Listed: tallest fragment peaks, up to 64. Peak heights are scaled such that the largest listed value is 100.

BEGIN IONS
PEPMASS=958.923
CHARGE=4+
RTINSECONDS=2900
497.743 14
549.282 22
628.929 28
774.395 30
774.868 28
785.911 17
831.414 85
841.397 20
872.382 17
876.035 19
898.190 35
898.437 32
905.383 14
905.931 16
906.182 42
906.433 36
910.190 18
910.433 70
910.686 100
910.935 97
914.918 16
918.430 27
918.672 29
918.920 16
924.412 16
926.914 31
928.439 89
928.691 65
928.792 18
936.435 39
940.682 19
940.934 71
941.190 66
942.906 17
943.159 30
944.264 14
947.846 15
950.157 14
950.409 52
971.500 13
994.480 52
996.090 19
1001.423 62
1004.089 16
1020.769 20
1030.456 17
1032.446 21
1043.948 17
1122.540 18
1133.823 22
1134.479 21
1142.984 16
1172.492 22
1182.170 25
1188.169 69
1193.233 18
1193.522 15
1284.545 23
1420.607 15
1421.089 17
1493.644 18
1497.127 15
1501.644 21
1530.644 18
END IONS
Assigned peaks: 549.282 [y5]; 774.395 [y7]; 831.414 [y8]; 994.480 [y9]; 497.743 [y9^2+]; 1122.540 [y10]; 774.868 [y15^2+]; 926.914 [y36^4+]; 1501.644 [b15]; 872.382 [b17^2+]; 1142.984 [b22^2+]; 1193.522 [b13-NH3]
Likeliest peptide: QPSGGQMHSGVGSYQQNSM[+15.9949]GSYGPQGSQYGPQGGYPR
Confidence: 75%
Also possible: QPSGGQM[+15.9949]HSGVGSYQQNSMGSYGPQGSQYGPQGGYPR - 15%
Same sequence; the site is what is uncertain.
Source protein: AT-rich interactive domain-containing protein 1A (Arid1a, A2BH40)
Residues: 776-812
Taxon: Mus musculus
Precursor neutral mass: 3831.663 Da

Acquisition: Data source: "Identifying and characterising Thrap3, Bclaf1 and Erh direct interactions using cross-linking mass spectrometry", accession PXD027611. The sample analysed here came from Mus musculus. Peptides were generated by digestion with trypsin. Which instrument and fragmentation? Orbitrap Fusion Lumos and CID.